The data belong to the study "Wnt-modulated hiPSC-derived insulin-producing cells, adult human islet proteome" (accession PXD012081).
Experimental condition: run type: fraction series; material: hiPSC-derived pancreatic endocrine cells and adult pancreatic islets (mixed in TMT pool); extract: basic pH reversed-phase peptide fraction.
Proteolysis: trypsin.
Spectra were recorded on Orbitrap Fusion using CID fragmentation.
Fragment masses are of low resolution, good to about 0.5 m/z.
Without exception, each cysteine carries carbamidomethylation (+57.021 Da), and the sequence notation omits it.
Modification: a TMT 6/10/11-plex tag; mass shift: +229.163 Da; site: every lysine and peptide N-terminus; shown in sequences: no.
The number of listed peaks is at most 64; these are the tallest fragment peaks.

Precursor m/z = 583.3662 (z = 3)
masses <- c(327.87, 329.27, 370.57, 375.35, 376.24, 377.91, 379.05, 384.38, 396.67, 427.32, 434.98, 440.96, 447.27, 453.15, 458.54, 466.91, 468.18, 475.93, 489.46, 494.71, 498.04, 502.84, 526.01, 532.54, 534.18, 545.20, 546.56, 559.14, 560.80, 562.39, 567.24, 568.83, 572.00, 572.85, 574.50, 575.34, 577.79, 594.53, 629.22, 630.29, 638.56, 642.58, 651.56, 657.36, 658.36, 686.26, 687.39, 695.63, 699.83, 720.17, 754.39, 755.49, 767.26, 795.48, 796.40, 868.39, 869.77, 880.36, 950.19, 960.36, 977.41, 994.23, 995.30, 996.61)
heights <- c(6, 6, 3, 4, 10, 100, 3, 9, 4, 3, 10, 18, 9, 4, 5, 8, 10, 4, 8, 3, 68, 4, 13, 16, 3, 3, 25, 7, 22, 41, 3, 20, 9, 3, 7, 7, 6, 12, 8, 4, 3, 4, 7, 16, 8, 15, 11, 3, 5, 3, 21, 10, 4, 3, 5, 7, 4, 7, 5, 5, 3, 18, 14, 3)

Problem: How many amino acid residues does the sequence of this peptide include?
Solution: 12 amino acid residues.

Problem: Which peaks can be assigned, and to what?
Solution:
y1 376.24
y5^2+ 377.91
b5^2+ 384.38
y6^2+ 434.98
b6^2+ 440.96
y2 447.27
b7^2+ 498.04
b8^2+ 546.56
b3 567.24
y4 657.36
y4 13C 658.36
y5 754.39
y5 13C 755.49
y6 868.39

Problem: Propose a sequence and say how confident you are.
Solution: SLHSIINPPIAK (confidence 0.99)

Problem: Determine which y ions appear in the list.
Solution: y1, y2, y4, y5 and y6.

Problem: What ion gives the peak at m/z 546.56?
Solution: That peak, m/z 546.56, is b8^2+: the first 8 residues (SLHSIINP), charge 2+.